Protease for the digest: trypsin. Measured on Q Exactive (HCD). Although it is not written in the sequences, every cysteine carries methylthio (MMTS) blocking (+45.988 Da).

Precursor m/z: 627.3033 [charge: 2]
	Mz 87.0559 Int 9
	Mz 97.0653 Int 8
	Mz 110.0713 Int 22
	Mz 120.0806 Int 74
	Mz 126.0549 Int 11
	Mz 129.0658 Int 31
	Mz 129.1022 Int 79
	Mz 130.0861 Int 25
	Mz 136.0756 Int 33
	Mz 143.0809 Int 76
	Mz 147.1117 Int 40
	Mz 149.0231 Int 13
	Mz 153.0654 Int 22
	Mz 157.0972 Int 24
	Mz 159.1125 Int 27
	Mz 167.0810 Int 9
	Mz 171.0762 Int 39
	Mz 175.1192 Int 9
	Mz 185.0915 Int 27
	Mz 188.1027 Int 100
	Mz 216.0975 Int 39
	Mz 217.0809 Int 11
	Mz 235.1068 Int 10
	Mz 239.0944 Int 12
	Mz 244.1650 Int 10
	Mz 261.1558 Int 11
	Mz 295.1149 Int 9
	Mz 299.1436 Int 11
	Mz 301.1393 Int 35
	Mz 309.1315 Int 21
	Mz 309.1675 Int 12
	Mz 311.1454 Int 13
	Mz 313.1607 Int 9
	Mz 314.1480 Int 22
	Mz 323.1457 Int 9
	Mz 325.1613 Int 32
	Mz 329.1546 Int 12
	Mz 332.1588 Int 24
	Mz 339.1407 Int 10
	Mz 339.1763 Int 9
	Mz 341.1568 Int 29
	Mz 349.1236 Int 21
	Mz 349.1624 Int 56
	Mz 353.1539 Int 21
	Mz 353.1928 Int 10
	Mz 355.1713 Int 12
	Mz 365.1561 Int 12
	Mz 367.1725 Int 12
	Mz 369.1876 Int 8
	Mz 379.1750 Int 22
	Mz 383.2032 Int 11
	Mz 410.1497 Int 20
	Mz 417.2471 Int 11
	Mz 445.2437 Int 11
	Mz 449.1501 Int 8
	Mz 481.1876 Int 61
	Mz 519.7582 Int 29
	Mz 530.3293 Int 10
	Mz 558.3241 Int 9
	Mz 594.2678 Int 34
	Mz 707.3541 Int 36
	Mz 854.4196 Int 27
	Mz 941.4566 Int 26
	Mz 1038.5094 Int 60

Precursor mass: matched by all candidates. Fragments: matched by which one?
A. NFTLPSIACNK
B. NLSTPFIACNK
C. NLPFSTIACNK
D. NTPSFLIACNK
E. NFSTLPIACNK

(D)
A count of matched b and y ions gives 6 for A, 5 for B, 5 for C, 11 for D and 5 for E.

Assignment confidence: 99%
Annotation: 147.1117 y1; 261.1558 y2; 410.1497 y3; 481.1876 y4; 594.2678 y5; 707.3541 y6; 854.4196 y7; 941.4566 y8; 1038.5094 y9; 519.7582 y9^2; 216.0975 b2; 129.1022 y1-H2O; 130.0861 y1-NH3; 87.0559 a1; 188.1027 a2; 314.1480 PSF-H2O internal; 332.1588 PSF internal; 445.2437 PSFL internal; 558.3241 PSFLI internal; 120.0806 Imm-F